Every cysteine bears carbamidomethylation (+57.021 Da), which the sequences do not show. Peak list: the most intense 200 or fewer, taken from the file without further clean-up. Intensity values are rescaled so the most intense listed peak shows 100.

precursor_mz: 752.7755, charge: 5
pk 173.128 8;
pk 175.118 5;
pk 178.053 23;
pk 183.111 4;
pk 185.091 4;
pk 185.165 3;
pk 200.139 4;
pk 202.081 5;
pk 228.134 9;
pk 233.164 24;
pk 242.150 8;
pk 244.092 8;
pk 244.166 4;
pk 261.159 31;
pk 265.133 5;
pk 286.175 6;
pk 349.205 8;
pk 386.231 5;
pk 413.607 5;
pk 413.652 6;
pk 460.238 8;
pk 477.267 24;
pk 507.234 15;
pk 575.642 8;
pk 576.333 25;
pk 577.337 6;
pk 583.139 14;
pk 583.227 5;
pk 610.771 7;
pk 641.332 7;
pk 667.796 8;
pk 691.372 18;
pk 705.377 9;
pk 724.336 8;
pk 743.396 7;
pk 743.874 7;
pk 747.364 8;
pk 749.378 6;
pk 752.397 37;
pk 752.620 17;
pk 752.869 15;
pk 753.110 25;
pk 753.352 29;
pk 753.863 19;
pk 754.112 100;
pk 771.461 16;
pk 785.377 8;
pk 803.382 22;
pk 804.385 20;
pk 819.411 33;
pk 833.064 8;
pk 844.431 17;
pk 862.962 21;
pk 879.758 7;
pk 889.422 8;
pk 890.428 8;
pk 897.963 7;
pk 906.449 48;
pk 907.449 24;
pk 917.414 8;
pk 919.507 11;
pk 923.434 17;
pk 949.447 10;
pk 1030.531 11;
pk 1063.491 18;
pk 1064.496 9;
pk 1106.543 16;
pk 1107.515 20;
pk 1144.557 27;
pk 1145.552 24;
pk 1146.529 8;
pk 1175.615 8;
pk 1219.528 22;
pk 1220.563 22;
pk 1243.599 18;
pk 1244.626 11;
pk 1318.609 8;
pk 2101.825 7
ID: IQVHYYEDGNVQLVSHKDVQDSVTVSNEVQTTK
Certainty: 90%
Molecular formula: C162H255N45O58 | Monoisotopic mass: 3758.8388 Da | Explained intensity: 24% | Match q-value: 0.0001 | Organism: Mus musculus
Fragment assignments: b2+ 242.150, y3+ 349.205, y4-NH3+ 460.238, y4+ 477.267, y5+ 576.333, y5+ M+1 577.337, b5+ 641.332, y6+ 705.377, prec-NH3^5 749.378, y7+ 819.411, y8-NH3+ 889.422, y8-NH3+ M+1 890.428, y8+ 906.449, y8+ M+1 907.449, y10+ 1106.543, b10+ 1219.528, b11+ 1318.609

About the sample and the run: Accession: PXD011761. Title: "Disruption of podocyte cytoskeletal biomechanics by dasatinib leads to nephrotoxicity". Origin (species): Mus musculus. Experimental condition: strain: conditionally immortalized mouse podocyte line; material: differentiated podocytes (cultured cells); treatment: dasatinib; dose: 2 µM; time: 1 h treatment; extract: phosphotyrosine immunoprecipitation, in-gel trypsin digest. The protein sample was treated with trypsin for digestion. Spectra were acquired on Q Exactive.